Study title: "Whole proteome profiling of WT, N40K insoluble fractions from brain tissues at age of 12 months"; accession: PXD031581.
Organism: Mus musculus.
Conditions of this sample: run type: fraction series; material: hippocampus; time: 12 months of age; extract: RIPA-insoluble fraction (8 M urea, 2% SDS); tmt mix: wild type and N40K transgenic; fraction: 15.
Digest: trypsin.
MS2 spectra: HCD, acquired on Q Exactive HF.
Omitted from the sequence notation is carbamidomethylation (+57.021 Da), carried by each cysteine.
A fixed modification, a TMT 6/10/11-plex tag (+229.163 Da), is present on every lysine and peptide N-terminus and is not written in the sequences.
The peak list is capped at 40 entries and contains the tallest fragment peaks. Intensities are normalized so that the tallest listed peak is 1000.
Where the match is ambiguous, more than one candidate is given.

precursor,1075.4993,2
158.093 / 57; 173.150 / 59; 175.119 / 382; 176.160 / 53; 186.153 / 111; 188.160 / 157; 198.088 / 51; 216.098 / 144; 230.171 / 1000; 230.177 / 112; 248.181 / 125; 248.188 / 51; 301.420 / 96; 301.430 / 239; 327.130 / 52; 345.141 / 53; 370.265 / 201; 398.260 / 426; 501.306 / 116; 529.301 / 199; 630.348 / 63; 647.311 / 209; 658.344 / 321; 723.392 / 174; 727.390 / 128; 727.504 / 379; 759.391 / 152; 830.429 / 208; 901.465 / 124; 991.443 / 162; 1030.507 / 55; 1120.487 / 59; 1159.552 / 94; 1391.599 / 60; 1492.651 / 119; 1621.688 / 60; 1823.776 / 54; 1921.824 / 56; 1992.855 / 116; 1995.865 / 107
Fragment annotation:
m/z 175.12: y1
m/z 647.31: y5
m/z 991.44: y8
m/z 1120.49: y9
m/z 1391.60: y12
m/z 1492.65: y13
m/z 1621.69: y14
m/z 1823.78: y16
m/z 398.26: b2
m/z 529.30: b3
m/z 658.34: b4
m/z 759.39: b5
m/z 830.43: b6
m/z 901.47: b7
m/z 1030.51: b8
m/z 1159.55: b9
m/z 158.09: y1-NH3
m/z 370.27: a2
m/z 501.31: a3
m/z 630.35: a4
m/z 198.09: int NT-H2O
m/z 216.10: int NT
m/z 327.13: int ENT-H2O
m/z 345.14: int ENT
m/z 230.17: tag ion
Putative peptide: PAMETAAEENTEQSQER (almost certain)
Mods: only the fixed ones | Precursor mass error: +2.1 ppm | Share of listed intensity explained: 69% | Backbone bonds with an ion: 11 of 16 | Species: Mus musculus | Measured neutral mass: 2148.984 Da | Order not fixed by the main ion series: N10-E12, Q13-E16